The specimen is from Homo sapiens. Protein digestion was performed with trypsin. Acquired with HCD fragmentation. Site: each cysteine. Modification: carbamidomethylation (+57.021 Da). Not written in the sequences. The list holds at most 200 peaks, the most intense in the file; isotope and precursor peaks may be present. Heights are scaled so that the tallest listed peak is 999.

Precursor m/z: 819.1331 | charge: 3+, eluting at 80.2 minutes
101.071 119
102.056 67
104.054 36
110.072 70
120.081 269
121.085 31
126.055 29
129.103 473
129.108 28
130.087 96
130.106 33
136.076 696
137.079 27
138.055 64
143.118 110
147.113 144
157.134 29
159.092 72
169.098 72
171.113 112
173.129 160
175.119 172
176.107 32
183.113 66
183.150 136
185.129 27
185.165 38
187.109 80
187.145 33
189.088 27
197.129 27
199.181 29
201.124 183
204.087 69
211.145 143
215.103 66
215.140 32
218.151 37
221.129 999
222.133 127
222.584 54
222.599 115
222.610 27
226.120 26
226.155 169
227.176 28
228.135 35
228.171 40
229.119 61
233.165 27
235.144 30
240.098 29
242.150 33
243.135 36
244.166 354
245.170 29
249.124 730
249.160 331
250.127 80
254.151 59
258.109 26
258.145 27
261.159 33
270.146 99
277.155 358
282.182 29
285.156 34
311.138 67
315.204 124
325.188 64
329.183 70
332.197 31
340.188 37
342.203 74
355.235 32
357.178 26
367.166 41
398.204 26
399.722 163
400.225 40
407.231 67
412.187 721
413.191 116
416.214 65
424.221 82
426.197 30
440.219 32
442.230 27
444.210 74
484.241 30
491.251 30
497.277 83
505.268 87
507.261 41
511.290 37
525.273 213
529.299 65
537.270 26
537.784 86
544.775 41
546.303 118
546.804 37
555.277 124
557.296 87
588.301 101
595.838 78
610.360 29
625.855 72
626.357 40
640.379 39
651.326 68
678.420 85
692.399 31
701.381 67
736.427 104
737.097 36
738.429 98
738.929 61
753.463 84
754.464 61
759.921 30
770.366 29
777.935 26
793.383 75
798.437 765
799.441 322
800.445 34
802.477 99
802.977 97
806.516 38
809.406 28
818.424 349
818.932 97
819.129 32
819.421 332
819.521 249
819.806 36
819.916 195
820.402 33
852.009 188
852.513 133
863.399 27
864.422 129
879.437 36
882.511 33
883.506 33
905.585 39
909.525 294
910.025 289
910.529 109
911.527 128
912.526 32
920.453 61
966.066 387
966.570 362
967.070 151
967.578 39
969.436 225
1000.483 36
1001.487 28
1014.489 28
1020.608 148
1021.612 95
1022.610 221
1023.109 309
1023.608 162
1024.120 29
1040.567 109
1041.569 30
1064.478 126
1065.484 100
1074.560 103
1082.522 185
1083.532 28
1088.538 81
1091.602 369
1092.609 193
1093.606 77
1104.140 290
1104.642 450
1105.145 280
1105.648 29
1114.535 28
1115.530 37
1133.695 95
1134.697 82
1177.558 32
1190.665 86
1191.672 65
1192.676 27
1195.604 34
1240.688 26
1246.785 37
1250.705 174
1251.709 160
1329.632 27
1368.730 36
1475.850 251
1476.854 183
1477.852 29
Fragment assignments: 102.056 (immonium E), 120.081 (immonium F), 121.085 (immonium F+i), 129.103 (y(1)-H2O), 130.087 (y(1)-NH3), 130.106 (y(1)-H2O+i), 136.076 (immonium Y), 137.079 (immonium Y+i), 147.113 (y(1)), 169.098 (internal AP), 173.129 (internal LS-CO), 183.113 (internal LS-H2O), 183.150 (internal PI-CO), 187.109 (internal DV-CO), 199.181 (internal LI-CO), 201.124 (internal LS), 211.145 (internal PI), 215.103 (internal DV), 215.140 (internal IE-CO), 221.129 (a(2)), 222.133 (a(2)+i), 226.155 (y(2)-H2O), 227.176 (internal LI), 228.171 (internal VK), 229.119 (internal ID), 240.098 (internal GEA-H2O), 243.135 (internal IE), 244.166 (y(2)), 245.170 (y(2)+i), 249.124 (b(2)), 249.160 (internal YL-CO), 250.127 (b(2)+i), 258.109 (internal GEA), 258.145 (internal LSG), 277.155 (internal YL), 311.138 (internal FY), 315.204 (y(3)), 340.188 (internal PIE), 342.203 (internal LID), 399.722 (y(8)^2), 400.225 (y(8)^2+i), 412.187 (b(3)), 413.191 (b(3)+i), 424.221 (internal FYL), 484.241 (y(5)-NH3), 497.277 (a(4)), 505.268 (internal YLID), 507.261 (b(4)-H2O), 525.273 (b(4)), 555.277 (internal PLSGEA), 588.301 (y(6)), 625.855 (y(12)^2), 626.357 (y(12)^2+i), 678.420 (internal PKPIEI), 701.381 (y(7)), 736.427 (y(20)^3), 738.429 (y(14)^2), 738.929 (y(14)^2+i), 798.437 (y(8)), 799.441 (y(8)+i), 800.445 (y(8)+2i), 802.477 (y(15)^2), 802.977 (y(15)^2+i), 852.009 (y(16)^2), 852.513 (y(16)^2+i), 909.525 (y(17)^2), 910.025 (y(17)^2+i), 910.529 (y(17)^2+2i), 911.527 (y(9)), 912.526 (y(9)+i), 966.066 (y(18)^2), 966.570 (y(18)^2+i), 967.070 (y(18)^2+2i), 967.578 (y(18)^2+3i), 1022.610 (y(19)^2), 1023.109 (y(19)^2+i), 1023.608 (y(19)^2+2i), 1040.567 (y(10)), 1041.569 (y(10)+i), 1104.140 (y(20)^2), 1104.642 (y(20)^2+i), 1105.145 (y(20)^2+2i), 1105.648 (y(20)^2+3i), 1250.705 (y(12)), 1251.709 (y(12)+i), 1475.850 (y(14)), 1476.854 (y(14)+i), 1477.852 (y(14)+2i)
Ranked matches:
1. TFYLIDVKPKPIEIPLSGEAPK (99%)
Elemental formula: C117H187N25O32; Calculated monoisotopic mass: 2454.3774 Da; Explained intensity: 66%; Source protein: LETM1 domain-containing protein LETM2, mitochondrial (LETM2, Q2VYF4); Position in protein: 388-409; Precursor neutral mass: 2454.377 Da